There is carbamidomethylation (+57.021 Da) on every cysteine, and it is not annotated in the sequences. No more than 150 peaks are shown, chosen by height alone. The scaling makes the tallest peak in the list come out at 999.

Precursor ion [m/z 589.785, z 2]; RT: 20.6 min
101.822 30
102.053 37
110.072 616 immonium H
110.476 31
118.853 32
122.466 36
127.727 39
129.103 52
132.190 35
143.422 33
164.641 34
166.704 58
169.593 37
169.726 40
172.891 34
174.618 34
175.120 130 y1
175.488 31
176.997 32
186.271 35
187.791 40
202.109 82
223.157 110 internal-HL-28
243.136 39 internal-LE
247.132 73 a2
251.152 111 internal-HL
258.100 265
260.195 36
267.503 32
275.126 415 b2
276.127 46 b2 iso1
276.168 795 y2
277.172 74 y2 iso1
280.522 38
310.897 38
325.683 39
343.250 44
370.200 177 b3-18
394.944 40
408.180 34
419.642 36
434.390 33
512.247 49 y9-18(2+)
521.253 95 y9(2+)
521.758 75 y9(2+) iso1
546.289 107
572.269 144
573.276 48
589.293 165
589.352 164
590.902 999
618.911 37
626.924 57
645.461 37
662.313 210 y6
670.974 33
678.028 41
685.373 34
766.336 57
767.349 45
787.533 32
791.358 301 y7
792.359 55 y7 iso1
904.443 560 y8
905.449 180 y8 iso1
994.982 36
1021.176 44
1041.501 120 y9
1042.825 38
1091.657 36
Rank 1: HHLEAAEDTR
ID confidence: 99%
Alternatives: -
PTMs: none; Calculated monoisotopic mass: 1177.5476 Da; Cleavages seen: 6 of 9; Protein: Cardiomyopathy-associated protein 5 (CMYA5, Q8N3K9); Location: 2871-2880; Organism: Homo sapiens

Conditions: Organism(s): Homo sapiens. Recorded for this sample: clinical group: histologically normal; time: adult; material: heart; extract: basic reversed-phase peptide fractionation; method: basic reversed-phase fractionation, LTQ Orbitrap Velos; fraction: 23. enzyme=trypsin. The peptide ions were fragmented by HCD.